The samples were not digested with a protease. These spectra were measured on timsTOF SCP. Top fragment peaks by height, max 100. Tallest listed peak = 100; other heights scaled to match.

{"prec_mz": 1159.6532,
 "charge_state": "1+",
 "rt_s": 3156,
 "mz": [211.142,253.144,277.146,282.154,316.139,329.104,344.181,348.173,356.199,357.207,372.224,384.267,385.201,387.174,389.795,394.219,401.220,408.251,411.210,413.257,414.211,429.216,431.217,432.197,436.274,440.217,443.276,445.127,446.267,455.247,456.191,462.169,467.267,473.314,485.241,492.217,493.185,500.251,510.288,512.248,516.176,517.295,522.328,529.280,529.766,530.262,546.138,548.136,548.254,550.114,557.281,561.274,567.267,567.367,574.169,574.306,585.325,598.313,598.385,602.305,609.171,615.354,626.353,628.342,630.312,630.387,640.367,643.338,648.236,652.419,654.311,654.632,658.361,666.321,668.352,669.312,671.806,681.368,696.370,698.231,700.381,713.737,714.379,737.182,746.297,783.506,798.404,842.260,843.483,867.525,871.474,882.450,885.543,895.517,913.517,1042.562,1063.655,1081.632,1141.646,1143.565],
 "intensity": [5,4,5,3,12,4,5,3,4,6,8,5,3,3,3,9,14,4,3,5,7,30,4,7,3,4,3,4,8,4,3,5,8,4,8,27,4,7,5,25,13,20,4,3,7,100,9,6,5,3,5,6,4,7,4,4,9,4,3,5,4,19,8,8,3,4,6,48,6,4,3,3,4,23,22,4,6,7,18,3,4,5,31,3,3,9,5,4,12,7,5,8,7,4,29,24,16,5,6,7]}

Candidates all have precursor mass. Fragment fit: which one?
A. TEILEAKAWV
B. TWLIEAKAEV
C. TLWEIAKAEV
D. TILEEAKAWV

Choice C (TLWEIAKAEV).

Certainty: 99%
Annotation: 384.267 IAKA internal, 401.220 b3, 411.210 LWE-H2O internal, 429.216 LWE internal, 446.267 y4, 500.251 WEIA internal, 517.295 y5, 530.262 b4, 615.354 a5, 630.387 y6, 643.338 b5, 696.370 b6-H2O, 714.379 b6, 895.517 b8-H2O, 913.517 b8, 1042.562 b9, 1141.646 prec-H2O